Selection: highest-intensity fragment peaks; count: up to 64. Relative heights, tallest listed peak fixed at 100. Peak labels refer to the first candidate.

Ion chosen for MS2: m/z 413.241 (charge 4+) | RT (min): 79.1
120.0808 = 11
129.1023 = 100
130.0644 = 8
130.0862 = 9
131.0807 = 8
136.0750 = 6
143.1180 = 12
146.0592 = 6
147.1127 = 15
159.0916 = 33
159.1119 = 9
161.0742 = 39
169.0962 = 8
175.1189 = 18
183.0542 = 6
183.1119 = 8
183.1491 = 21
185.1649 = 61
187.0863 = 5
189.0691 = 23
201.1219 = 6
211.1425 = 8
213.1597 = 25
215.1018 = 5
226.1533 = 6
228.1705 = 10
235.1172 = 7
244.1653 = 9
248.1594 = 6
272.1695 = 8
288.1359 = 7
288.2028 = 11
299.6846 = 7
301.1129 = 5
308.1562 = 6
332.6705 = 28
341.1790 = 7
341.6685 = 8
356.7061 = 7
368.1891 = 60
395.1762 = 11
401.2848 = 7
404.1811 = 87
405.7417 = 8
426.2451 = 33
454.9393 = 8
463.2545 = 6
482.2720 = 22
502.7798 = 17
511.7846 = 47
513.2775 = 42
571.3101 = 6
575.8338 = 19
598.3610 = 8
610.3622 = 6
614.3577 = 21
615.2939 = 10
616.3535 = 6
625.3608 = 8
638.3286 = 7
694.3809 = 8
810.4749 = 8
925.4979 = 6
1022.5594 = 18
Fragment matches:
mz,ion
147.1127,y1 +K
248.1594,y2 +T
482.2720,y4 +PH
610.3622,y5 +K
810.4749,y7 +SI
405.7417,y7²⁺
925.4979,y8 +N(deam)
463.2545,y8²⁺
1022.5594,y9 +P
511.7846,y9²⁺
575.8338,y10²⁺ +K
625.3608,y11²⁺ +V
454.9393,y12³⁺ +L
189.0691,b2 +GM
288.1359,b3 +V
129.1023,y1-H2O
130.0862,y1-NH3
368.1891,y3-NH3
502.7798,y9-H2O²⁺
616.3535,y11-H2O²⁺
161.0742,a2
341.1790,int. KPN(deam)
Call: GMVLVKPN(deam)SIKPHTK
How sure: very strong, 99%
Formula: C74H128N20O20S; Monoisotopic mass: 1648.9334 Da; Explained intensity: 42%; Observed mass: 1648.935 Da; Stretches of unproven order: G1-M2, S9-I10, P12-H13

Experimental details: Proteins were cut into peptides with trypsin. Recorded with HCD fragmentation (instrument: Q Exactive).